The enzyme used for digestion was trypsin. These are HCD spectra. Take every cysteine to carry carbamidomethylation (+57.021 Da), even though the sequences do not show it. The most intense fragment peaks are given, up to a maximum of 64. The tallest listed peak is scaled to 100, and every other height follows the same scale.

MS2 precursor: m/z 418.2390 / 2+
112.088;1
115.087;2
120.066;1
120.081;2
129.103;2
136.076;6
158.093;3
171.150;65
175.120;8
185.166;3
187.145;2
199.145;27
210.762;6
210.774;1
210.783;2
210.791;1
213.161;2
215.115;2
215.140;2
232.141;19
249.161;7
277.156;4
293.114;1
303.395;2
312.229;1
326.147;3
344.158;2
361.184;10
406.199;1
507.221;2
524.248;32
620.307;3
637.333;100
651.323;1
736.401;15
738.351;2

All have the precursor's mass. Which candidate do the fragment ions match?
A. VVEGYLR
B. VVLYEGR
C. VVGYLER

B: VVLYEGR. Totals of matched b and y ions: 4 for A, 8 for B and 4 for C.

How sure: high, 99%
Explained peaks: 112.088 -> immonium R-NH3; 136.076 -> immonium Y; 158.093 -> y1-NH3; 171.150 -> a2; 175.120 -> y1; 185.166 -> int VL-CO; 199.145 -> b2; 213.161 -> int VL; 215.115 -> y2-NH3; 232.141 -> y2; 249.161 -> int LY-CO; 277.156 -> int LY; 293.114 -> int YE; 312.229 -> b3; 344.158 -> y3-NH3; 361.184 -> y3; 406.199 -> int LYE; 507.221 -> y4-NH3; 524.248 -> y4; 620.307 -> y5-NH3; 637.333 -> y5; 736.401 -> y6